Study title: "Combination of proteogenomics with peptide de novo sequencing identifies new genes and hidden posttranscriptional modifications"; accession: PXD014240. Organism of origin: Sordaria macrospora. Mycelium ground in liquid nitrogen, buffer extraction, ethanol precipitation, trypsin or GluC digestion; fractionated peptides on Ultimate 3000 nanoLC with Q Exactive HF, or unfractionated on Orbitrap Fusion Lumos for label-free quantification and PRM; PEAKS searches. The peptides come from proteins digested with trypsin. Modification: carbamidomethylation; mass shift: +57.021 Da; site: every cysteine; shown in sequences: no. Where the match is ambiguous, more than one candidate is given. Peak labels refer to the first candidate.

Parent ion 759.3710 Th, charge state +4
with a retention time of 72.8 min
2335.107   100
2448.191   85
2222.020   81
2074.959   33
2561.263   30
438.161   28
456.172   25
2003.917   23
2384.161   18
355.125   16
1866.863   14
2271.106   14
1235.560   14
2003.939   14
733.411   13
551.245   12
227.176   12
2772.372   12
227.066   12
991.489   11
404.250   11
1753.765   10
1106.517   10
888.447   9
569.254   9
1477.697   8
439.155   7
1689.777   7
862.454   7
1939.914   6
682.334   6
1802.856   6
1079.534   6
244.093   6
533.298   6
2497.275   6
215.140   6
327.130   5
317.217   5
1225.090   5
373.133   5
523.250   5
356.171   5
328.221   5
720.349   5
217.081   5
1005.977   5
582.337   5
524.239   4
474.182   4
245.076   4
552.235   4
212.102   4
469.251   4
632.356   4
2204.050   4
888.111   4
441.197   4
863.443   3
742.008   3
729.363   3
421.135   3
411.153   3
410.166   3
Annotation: int TL (215.140) | a2+ (217.081) | b2-H2O+ (227.066) | int LL (227.176) | int DQ (244.093) | b2+ (245.076) | y3+ (317.217) | int TLL (328.221) | b3-H2O+ (355.125) | int FAH (356.171) | b3+ (373.133) | y4+ (404.250) | b4-H2O+ (456.172) | int LFAH (469.251) | b4+ (474.182) | y5+ (533.298) | b5-H2O+ (569.254) | y6+ (632.356) | y12++ (682.334) | y7+ (733.411) | y8+ (862.454) | y24+++ (888.111) | y24+++ 13C (888.447) | y9+ (991.489) | y10+ (1106.517) | y11+ (1235.560) | y14+ (1477.697) | y16-CH4SO+ (1689.777) | y16+ (1753.765) | y17-CH4SO+ (1802.856) | y17+ (1866.863) | y18-CH4SO+ (1939.914) | y18+ (2003.917) | y19+ (2074.959) | y20+ (2222.020) | y21-CH4SO+ (2271.106) | y21+ (2335.107) | y22+ (2448.191) | y23-CH4SO+ (2497.275) | y23+ (2561.263) | y25-H2O+ (2772.372)
Putative peptide: EDQTLLLFAHLM[Oxidation]EGGKEDEETVESLGK (0.99)
Mods: oxidation on M12
Elemental formula: C130H208N32O49S
Theoretical neutral mass: 3033.4489 Da
Precursor error: +2.0 ppm
Matched intensity: 81%
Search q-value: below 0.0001
Protein: UNC-45/Cro1/She4 central domain-containing protein (SMACR_08804, A0A8S8ZGG1)
Protein's organism: Sordaria macrospora
Precursor neutral mass: 3033.455 Da
Order not shown by the fragments: E1-D2, M12-E13, L25-K27